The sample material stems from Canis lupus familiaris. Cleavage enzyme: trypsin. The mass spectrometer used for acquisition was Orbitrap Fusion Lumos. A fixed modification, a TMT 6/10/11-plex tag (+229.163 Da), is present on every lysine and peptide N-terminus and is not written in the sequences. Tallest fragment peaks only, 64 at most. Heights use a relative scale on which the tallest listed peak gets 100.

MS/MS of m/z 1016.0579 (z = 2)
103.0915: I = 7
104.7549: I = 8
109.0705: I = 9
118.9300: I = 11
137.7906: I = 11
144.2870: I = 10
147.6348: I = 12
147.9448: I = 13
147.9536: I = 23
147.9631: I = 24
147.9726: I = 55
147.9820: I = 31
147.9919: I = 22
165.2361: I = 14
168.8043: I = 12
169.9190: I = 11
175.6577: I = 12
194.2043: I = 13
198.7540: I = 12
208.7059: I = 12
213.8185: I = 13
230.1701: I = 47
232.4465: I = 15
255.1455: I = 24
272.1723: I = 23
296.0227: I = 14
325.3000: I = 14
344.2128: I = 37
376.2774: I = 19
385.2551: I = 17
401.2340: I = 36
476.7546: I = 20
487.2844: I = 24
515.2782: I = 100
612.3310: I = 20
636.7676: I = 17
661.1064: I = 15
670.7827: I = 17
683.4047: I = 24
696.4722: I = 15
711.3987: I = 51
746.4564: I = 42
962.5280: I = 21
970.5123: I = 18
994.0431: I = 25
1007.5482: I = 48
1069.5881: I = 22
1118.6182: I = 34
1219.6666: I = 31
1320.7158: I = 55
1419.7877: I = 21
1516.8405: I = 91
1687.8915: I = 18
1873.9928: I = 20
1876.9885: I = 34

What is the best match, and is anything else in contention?
NGNPVTTGVSETIFLPR (99%)

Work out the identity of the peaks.
230.1701 intact tag | 255.1455 y2-NH3 | 272.1723 y2 | 344.2128 b1 | 385.2551 y3 | 401.2340 b2 | 487.2844 a3 | 515.2782 b3 | 612.3310 b4 | 683.4047 a5 | 711.3987 b5 | 746.4564 y6 | 962.5280 y8 | 970.5123 b8 | 1007.5482 precursor-NH3++ | 1069.5881 b9 | 1118.6182 y10 | 1219.6666 y11 | 1320.7158 y12 | 1419.7877 y13 | 1516.8405 y14 | 1687.8915 y16

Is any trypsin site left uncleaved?
No, none.